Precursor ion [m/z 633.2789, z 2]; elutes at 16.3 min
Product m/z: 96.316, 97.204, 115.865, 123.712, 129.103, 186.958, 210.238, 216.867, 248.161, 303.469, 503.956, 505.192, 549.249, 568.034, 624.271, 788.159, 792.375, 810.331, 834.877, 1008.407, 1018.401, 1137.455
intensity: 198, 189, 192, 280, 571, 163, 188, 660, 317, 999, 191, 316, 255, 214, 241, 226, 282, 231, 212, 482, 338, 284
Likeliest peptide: KEDSAADGEDTK
Certainty: fairly confident
Other possibilities: none
Precursor mass error: +1.1 ppm
Matched intensity: 35%
Backbone bonds with an ion: 4 of 11
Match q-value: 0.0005
Protein: Anon1A4 (Df31, O16043)
Location: 96-107
Organism: Drosophila melanogaster
Measured neutral mass: 1264.543 Da
Residues whose order the peaks leave open: D3-D7, G8-D10, T11-K12
Fragment matches:
248.161: y2+
549.249: y5+
1008.407: y10+
1137.455: y11+
1018.401: b10+
129.103: y1-H2O+
624.271: parent-H2O++

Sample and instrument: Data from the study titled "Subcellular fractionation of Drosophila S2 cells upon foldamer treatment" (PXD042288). Sample source (organism): Drosophila melanogaster. Experimental condition: material: cultured cells; medium: Schneider's Drosophila medium; time: 48 h. Peptides were generated by digestion with trypsin. Instrument: Q Exactive HF, HCD.